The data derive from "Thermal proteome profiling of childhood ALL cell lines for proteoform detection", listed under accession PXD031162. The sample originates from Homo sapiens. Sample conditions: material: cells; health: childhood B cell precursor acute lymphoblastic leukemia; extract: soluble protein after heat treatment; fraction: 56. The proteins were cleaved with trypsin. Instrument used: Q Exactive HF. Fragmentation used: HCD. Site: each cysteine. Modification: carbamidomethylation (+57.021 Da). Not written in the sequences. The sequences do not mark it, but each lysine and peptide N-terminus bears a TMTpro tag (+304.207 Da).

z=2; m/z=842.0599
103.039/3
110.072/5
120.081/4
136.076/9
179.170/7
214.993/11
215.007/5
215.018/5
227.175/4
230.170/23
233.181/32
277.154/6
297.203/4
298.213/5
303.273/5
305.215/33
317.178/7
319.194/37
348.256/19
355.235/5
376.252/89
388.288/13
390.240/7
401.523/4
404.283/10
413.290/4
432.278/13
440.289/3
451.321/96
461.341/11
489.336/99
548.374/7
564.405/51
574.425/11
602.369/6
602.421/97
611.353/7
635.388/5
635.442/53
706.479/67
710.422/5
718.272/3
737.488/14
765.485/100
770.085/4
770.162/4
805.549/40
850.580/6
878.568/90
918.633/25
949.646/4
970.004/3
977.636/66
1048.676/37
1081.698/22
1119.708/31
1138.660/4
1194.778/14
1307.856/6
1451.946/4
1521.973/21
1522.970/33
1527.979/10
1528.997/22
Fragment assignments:
- y1, 451.321
- y2, 564.405
- y3, 635.442
- y4, 706.479
- y5, 805.549
- y6, 918.633
- y7, 1081.698
- y8, 1194.778
- y9, 1307.856
- b1, 376.252
- b2, 489.336
- b3, 602.421
- b4, 765.485
- b5, 878.568
- b6, 977.636
- b7, 1048.676
- b8, 1119.708
- a1, 348.256
- a2, 461.341
- a3, 574.425
- a4, 737.488
- a6, 949.646
- int(LL), 227.175
- int(LY), 277.154
- int(LVAA), 355.235
- int(LLY), 390.240
- imm(Y), 136.076
- tag ion, 305.215
Putative peptide: ALLYLVAALK
ID confidence: 99%
Alternatives: n/a
Modifications: only the fixed ones
Formula: C69[13C]14H141N13[15N]4O18
Calculated monoisotopic mass: 1682.0992 Da
Cleavages seen: 9 of 9
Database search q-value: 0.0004
Organism: Homo sapiens
Residues whose order the peaks leave open: none